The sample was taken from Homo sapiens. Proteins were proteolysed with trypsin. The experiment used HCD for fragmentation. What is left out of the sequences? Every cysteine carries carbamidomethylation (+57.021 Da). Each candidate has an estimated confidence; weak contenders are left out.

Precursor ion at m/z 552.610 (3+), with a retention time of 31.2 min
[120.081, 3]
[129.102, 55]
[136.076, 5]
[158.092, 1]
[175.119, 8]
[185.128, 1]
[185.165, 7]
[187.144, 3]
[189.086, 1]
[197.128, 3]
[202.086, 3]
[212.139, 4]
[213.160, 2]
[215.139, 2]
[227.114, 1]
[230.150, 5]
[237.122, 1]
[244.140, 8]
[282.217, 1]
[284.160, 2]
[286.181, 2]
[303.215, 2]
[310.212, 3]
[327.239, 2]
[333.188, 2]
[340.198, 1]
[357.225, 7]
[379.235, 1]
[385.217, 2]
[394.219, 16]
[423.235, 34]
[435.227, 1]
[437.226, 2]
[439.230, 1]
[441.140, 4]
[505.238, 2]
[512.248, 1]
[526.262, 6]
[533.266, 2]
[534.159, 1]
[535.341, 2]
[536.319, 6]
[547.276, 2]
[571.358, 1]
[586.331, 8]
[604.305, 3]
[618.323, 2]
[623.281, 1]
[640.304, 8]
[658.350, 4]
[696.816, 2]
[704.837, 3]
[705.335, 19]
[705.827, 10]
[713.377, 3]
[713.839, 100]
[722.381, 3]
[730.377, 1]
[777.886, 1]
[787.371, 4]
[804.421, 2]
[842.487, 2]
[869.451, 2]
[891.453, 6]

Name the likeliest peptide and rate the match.
TKPREEQFNSTYR [0.99]

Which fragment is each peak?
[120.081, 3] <imm(F)>
[129.102, 55] <?>
[136.076, 5] <imm(Y)>
[158.092, 1] <y1-NH3+>
[175.119, 8] <y1+>
[185.128, 1] <?>
[185.165, 7] <?>
[187.144, 3] <?>
[189.086, 1] <internal ST>
[197.128, 3] <?>
[202.086, 3] <?>
[212.139, 4] <b2-H2O+>
[213.160, 2] <?>
[215.139, 2] <?>
[227.114, 1] <?>
[230.150, 5] <b2+>
[237.122, 1] <?>
[244.140, 8] <?>
[282.217, 1] <?>
[284.160, 2] <?>
[286.181, 2] <?>
[303.215, 2] <?>
[310.212, 3] <?>
[327.239, 2] <?>
[333.188, 2] <?>
[340.198, 1] <?>
[357.225, 7] <?>
[379.235, 1] <?>
[385.217, 2] <?>
[394.219, 16] <?>
[423.235, 34] <?>
[435.227, 1] <b7++>
[437.226, 2] <?>
[439.230, 1] <y3+>
[441.140, 4] <?>
[505.238, 2] <?>
[512.248, 1] <internal PREE>
[526.262, 6] <y4+>
[533.266, 2] <?>
[534.159, 1] <?>
[535.341, 2] <?>
[536.319, 6] <?>
[547.276, 2] <?>
[571.358, 1] <?>
[586.331, 8] <?>
[604.305, 3] <?>
[618.323, 2] <?>
[623.281, 1] <y5-NH3+>
[640.304, 8] <y5+>
[658.350, 4] <?>
[696.816, 2] <?>
[704.837, 3] <y11-H2O++>
[705.335, 19] <?>
[705.827, 10] <?>
[713.377, 3] <?>
[713.839, 100] <y11++>
[722.381, 3] <?>
[730.377, 1] <?>
[777.886, 1] <y12++>
[787.371, 4] <y6+>
[804.421, 2] <?>
[842.487, 2] <?>
[869.451, 2] <b7+>
[891.453, 6] <?>